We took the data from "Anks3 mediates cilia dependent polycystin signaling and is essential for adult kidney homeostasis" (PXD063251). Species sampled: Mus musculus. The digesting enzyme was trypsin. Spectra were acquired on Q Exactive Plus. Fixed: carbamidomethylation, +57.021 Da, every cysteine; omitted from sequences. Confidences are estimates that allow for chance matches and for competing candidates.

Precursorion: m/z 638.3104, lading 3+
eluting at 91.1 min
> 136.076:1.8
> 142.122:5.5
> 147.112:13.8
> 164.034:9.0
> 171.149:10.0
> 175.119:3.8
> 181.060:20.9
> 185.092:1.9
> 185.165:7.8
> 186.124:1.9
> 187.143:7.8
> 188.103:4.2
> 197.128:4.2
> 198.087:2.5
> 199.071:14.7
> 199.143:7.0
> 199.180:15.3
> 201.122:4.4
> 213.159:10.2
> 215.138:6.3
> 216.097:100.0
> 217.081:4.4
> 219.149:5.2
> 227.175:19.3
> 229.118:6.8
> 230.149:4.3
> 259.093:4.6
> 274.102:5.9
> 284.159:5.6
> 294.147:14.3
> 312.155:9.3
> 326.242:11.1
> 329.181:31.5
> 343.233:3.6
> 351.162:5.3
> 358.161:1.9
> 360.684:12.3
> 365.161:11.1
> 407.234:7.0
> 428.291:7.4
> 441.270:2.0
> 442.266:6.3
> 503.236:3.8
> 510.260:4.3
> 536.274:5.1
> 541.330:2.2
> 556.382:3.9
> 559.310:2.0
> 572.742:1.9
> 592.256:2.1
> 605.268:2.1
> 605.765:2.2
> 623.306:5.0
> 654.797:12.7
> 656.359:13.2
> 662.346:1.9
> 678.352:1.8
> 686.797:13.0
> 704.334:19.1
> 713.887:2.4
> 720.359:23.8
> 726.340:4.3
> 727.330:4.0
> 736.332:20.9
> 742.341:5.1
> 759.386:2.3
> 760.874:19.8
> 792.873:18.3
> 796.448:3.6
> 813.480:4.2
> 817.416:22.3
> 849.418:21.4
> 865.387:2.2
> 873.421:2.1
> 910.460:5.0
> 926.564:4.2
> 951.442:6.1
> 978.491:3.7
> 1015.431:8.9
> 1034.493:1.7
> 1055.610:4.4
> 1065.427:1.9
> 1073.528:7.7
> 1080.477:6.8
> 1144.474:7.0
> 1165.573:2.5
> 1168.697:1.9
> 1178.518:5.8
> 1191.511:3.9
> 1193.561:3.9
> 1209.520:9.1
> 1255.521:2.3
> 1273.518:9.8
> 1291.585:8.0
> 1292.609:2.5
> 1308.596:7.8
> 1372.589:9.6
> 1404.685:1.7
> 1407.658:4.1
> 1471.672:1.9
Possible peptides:
* SQLIVVEEGSEPSELM(+15.99)K and a sodium ion in place of a proton (+21.982 Da), position not fixed by the fragments [90%]
Species: Mus musculus
Peaks accounted for:
mz,ion
147.112,y1
294.147,y2
407.234,y3
536.274,y4
623.306,y5
312.155,y5^2+
720.359,y6
360.684,y6^2+
1015.431,y9
1144.474,y10
572.742,y10^2+
1273.518,y11
1372.589,y12
686.797,y12^2+
736.332,y13^2+
792.873,y14^2+
849.418,y15^2+
216.097,b2
329.181,b3
442.266,b4
541.330,b5
1193.561,b11
230.149,y2-64
343.233,y3-64
559.310,y5-64
656.359,y6-64
951.442,y9-64
1080.477,y10-64
1209.520,y11-64
1255.521,y11-18
1308.596,y12-64
654.797,y12-64^2+
1407.658,y13-64
704.334,y13-64^2+
727.330,y13-18^2+
760.874,y14-64^2+
817.416,y15-64^2+
198.087,b2-18
199.071,b2-17
188.103,a2
1165.573,a11
171.149,internal VV-28
185.092,internal PS
185.165,internal IV-28
199.143,internal VV
199.180,internal LI-28
201.122,internal VE-28
213.159,internal IV
217.081,internal SE
227.175,internal LI
229.118,internal VE
259.093,internal EE
274.102,internal EGS
326.242,internal LIV
358.161,internal VEE
441.270,internal IVVE